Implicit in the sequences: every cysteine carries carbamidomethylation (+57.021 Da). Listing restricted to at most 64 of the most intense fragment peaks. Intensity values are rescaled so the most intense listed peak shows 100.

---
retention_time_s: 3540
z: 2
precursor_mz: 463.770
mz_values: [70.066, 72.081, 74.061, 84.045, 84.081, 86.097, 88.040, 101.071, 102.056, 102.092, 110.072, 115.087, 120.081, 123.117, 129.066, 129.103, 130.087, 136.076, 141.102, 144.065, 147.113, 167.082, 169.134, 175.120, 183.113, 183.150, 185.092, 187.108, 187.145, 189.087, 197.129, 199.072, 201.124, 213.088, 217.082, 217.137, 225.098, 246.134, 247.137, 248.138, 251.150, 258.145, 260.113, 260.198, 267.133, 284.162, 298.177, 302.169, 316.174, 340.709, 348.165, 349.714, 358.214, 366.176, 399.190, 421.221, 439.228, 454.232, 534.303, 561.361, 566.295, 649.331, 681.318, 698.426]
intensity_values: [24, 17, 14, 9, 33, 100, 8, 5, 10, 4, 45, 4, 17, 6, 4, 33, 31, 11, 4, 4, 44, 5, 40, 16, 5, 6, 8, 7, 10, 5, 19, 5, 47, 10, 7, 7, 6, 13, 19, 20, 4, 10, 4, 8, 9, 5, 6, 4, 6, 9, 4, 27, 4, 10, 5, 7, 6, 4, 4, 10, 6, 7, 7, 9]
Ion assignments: 86.097 [imm L/I], 201.124 [a2+], 110.072 [imm H], 147.113 [y1+], 84.081 [imm K-NH3], 129.103 [y1-H2O+], 130.087 [y1-NH3+], 349.714 [y6++], 74.061 [imm T], 561.361 [y5+], 366.176 [b3+], 698.426 [y6+], 340.709 [y6-H2O++], 260.198 [y2+], 88.040 [a1+], 649.331 [b6-H2O+], 439.228 [internal-HSLT], 225.098 [internal-HS], 566.295 [b5+], 284.162 [internal-SLT-H2O], 348.165 [b3-H2O+], 251.150 [internal-IH], 302.169 [internal-SLT]
Hits:
  DIHSLTLK, probability 99%
Chemical formula: C41H71N11O13; Monoisotopic mass: 925.5233 Da; Share of listed intensity explained: 55%; Source protein: Cullin-associated NEDD8-dissociated protein 1 (cand-1, G5ED41); Taxon: Caenorhabditis elegans; Order taken from the database: D1-I2, S4-L5

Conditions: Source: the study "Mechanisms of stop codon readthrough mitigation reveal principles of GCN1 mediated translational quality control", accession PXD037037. The study covers Caenorhabditis elegans and Homo sapiens. Proteins were cut into peptides with trypsin. Instrument: Q Exactive HF (fragmentation by HCD).